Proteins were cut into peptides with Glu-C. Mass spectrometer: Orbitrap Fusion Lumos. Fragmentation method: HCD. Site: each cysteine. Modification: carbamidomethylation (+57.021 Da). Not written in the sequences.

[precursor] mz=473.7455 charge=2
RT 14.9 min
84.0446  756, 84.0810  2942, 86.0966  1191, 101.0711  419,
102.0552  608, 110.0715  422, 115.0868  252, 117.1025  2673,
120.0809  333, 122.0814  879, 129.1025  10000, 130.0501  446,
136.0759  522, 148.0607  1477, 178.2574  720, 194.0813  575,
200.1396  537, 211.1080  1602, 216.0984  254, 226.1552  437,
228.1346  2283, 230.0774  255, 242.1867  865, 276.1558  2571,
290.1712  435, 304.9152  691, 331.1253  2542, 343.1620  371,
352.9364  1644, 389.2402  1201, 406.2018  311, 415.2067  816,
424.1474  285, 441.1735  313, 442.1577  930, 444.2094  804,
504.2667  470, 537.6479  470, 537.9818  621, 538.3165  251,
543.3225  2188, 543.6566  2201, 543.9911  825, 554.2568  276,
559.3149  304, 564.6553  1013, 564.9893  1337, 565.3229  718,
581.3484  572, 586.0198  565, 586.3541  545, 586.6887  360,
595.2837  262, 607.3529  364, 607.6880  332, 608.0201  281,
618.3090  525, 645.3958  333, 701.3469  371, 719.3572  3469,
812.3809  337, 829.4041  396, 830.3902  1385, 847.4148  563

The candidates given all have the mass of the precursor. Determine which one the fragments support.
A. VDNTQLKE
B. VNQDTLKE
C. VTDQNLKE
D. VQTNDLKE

It is D, VQTNDLKE. Looking at matched b and y ions, we get 4 for A, 4 for B, 5 for C and 8 for D.

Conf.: secure
Interpreted peaks: 719.36 y6+, 84.08 Imm-K-NH3, 276.16 y2+, 331.13 TND internal, 228.13 b2+, 211.11 b2-NH3+, 148.06 y1+, 830.39 y7-NH3+, 389.24 y3+, 86.10 Imm-L/I, 415.21 y7-H2O++, 444.21 TNDL internal, 84.04 Imm-E-H2O, 102.06 Imm-E, 847.41 y7+, 200.14 a2+, 618.31 y5+, 504.27 y4+, 130.05 y1-H2O+, 101.07 Imm-Q, 829.40 y7-H2O+, 343.16 NDL internal, 701.35 y6-H2O+